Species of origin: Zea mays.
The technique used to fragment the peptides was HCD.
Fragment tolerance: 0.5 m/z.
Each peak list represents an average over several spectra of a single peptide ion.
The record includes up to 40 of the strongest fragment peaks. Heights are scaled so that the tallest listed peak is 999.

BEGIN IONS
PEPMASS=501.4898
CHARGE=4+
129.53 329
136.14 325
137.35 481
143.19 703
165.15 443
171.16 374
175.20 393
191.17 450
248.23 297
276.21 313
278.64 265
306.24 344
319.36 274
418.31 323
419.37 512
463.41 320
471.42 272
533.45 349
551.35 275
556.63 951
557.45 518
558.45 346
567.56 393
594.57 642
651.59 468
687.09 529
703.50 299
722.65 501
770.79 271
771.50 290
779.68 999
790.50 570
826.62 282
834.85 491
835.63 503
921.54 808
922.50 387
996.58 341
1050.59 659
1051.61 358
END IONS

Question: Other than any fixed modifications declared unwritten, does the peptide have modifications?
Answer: No modification to report.

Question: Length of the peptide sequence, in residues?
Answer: It contains 17 residues.

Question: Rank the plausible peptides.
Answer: VAFQNAANHEMSFHIMR
Reliability: near certain, 99%

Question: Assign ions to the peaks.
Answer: 175.20 y1; 306.24 y2; 419.37 y3; 278.64 y4 2+; 703.50 y5; 790.50 y6; 921.54 y7; 1050.59 y8; 594.57 y9 2+; 651.59 y10 2+; 687.09 y11 2+; 722.65 y12 2+; 779.68 y13 2+; 171.16 b2; 143.19 a2; 770.79 y13-H2O 2+ or y13-NH3 2+; 922.50 y7 iso1; 1051.61 y8 iso1

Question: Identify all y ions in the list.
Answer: y1, y2, y3, y4, y5, y6, y7, y8, y9, y10, y11, y12 and y13.

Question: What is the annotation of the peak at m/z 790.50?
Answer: What appears at m/z 790.50 is y6, namely the last 6 residues (SFHIMR), charge 1+.